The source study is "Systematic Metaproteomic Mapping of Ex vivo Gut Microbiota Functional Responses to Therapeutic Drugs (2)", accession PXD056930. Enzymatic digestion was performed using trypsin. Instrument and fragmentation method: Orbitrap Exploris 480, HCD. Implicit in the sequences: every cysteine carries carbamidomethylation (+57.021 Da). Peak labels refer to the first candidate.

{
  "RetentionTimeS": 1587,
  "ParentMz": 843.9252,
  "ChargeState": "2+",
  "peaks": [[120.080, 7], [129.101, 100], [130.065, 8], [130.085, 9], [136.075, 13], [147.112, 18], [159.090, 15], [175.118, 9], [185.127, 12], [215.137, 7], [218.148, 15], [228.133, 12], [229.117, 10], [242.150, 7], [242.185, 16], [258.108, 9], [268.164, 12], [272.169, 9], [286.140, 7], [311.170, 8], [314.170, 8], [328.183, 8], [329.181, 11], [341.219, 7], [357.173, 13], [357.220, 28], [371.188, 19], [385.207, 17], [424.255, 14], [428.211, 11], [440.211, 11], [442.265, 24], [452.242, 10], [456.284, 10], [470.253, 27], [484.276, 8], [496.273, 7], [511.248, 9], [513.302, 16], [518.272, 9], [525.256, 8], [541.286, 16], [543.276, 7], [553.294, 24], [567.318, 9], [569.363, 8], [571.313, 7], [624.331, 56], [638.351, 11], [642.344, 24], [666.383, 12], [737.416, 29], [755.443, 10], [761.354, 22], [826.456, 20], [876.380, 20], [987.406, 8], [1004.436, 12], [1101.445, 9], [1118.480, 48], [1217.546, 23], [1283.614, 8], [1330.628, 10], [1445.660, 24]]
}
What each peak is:
m/z 129.101: y_1-H2O
m/z 130.085: y_1-NH3
m/z 147.112: y_1
m/z 159.090: imm. W
m/z 218.148: y_2
m/z 242.185: b_2
m/z 328.183: internal-DLV
m/z 518.272: y_4
m/z 569.363: b_5
m/z 666.383: b_6-NH3
m/z 761.354: y_7
m/z 876.380: y_8
m/z 987.406: y_9-NH3
m/z 1004.436: y_9
m/z 1101.445: y_10-NH3
m/z 1118.480: y_10
m/z 1217.546: y_11
m/z 1283.614: b_12
m/z 1330.628: y_12
m/z 1445.660: y_13
Leading candidate: LKDLVNQDGGENWAK - confident
Chemical formula: C73H115N21O25; Matched intensity: 39%; Cleavages seen: 11 of 14; Observed mass: 1685.836 Da; Order taken from the database: L1-K2, G9-E11